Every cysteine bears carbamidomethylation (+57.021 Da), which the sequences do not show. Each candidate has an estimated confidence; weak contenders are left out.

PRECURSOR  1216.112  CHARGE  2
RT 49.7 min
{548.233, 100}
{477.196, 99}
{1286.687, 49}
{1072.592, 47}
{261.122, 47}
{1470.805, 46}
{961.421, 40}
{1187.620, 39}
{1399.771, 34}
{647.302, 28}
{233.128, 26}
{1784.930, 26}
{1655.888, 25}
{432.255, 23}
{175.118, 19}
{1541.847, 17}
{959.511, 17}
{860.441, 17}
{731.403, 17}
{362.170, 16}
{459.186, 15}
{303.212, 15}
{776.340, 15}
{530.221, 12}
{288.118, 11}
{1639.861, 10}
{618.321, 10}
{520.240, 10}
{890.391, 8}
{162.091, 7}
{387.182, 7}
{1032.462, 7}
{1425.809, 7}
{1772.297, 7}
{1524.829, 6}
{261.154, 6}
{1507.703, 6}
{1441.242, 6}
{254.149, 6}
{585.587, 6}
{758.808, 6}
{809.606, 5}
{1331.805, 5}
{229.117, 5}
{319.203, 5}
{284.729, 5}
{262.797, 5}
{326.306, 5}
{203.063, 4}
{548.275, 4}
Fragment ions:
175.118 y1+ +R
303.212 y2+ +K
432.255 y3+ +E
618.321 y5+ +AD
731.403 y6+ +L
860.441 y7+ +E
959.511 y8+ +V
1072.592 y9+ +L
1187.620 y10+ +D
1286.687 y11+ +V
1399.771 y12+ +I
1470.805 y13+ +A
1541.847 y14+ +A
1655.888 y15+ +N
1784.930 y16+ +E
261.122 b2+ +(+26)-YA
362.170 b3+ +T
477.196 b4+ +D
548.233 b5+ +A
647.302 b6+ +V
776.340 b7+ +E
890.391 b8+ +N
961.421 b9+ +A
1032.462 b10+ +A
1524.829 y14-NH3+
459.186 b4-H2O+
530.221 b5-H2O+
162.091 a1+
233.128 a2+
520.240 a5+
229.117 int. VE
288.118 int. ATD
387.182 int. TDAV
Top candidate: (+26)-YATDAVENAAIVDLVELADEKR, 90%
Modified residues: an acetaldehyde adduct on the N-terminus | Monoisotopic mass: 2430.2278 Da | Backbone bonds with an ion: 19 of 21 | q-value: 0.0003 | Protein match: Glyoxalase/bleomycin resistance protein/dioxygenase (Fjoh_4183, A5FC80) | Position in protein: 191-212 | Organism: Flavobacterium johnsoniae | Residues whose order the peaks leave open: Y1-A2, A18-D19

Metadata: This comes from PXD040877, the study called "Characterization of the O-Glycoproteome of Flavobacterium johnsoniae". Sample organism: Flavobacterium johnsoniae UW101. Experimental condition: strain: UW101; material: soluble fraction; extract: SDS-PAGE gel bands, trypsin digest. Peptides were produced with trypsin as the protease. The instrument used was Orbitrap Fusion Lumos.